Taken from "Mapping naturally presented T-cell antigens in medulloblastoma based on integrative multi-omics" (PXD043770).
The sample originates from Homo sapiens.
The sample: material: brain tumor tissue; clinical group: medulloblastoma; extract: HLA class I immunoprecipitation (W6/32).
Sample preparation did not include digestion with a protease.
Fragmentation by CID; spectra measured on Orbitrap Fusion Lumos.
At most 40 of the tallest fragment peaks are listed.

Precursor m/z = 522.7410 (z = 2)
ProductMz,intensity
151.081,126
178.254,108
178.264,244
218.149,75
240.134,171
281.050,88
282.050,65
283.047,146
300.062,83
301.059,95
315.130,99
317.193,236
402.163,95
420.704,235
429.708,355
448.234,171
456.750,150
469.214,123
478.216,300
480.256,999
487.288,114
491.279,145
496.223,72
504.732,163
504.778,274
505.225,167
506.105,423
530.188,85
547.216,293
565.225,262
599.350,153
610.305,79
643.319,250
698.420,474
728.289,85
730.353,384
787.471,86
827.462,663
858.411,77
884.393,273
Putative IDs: {"GEQSYYRAA": "99%"}
PTMs: none | Bond coverage: 7 of 8 | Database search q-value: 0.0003 | Taxon: Homo sapiens | Neutral mass: 1043.467 Da | Residues whose order the peaks leave open: G1-E2
What each peak is: b(3) 315.130, y(3) 317.193, b(4) 402.163, y(7)-H2O(2+) 420.704, y(7)(2+) 429.708, b(8)-H2O(2+) 469.214, b(8)(2+) 478.216, y(4) 480.256, b(5)-H2O 547.216, b(5) 565.225, y(5) 643.319, b(6) 728.289, y(6) 730.353, y(7) 858.411, b(7) 884.393